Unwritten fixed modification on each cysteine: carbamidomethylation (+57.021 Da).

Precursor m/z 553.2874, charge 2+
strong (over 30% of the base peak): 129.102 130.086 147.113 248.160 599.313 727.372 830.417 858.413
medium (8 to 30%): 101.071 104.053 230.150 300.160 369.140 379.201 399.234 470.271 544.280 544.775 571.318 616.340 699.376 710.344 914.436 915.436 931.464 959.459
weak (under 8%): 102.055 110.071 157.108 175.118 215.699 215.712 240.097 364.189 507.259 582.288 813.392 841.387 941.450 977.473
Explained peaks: y(1) +K (147.113), y(2) +T (248.160), y(3) +M (379.201), y(4) +Q (507.259), b(3) +RIE (399.234), b(4) +A (470.271), b(5) +E (599.313), b(5) 2+ (300.160), b(6) +Q (727.372), b(6) 2+ (364.189), b(7) +M (858.413), b(8) +T (959.459), y(1)-H2O (129.102), y(1)-NH3 (130.086), y(2)-H2O (230.150), b(5)-NH3 (582.288), b(6)-NH3 (710.344), b(7)-NH3 (841.387), b(8)-H2O (941.450), a(5) (571.318), a(6) (699.376), a(7) (830.417), a(8) (931.464), prec-H2O 2+ (544.280), prec-NH3 2+ (544.775), Imm-Q (101.071), Imm-E (102.055), Imm-M (104.053)
Candidate sequences:
1) RIEAEQMTK, probability 99%
PTMs: none
Molecular formula: C45H80N14O16S
Monoisotopic mass: 1104.5597 Da
Error: +0.5 ppm
Matched intensity: 87%
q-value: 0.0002
Precursor neutral mass: 1104.560 Da
Order not shown by the fragments: R1-E3

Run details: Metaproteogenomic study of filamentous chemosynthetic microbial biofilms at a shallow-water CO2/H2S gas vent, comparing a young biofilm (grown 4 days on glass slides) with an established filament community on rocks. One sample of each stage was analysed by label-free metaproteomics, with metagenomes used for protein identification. Sample conditions: organism: microbial mat metagenome (Epsilon- and Gammaproteobacteria); material: filamentous microbial biofilm; setting: shallow-water marine gas vent, about 3 m depth; extract: total protein, Laemmli buffer and urea, in-gel trypsin digest; method: label-free nanoLC-MS/MS, C18, Q Exactive HF, data-dependent acquisition. Enzymatic digestion was performed using trypsin.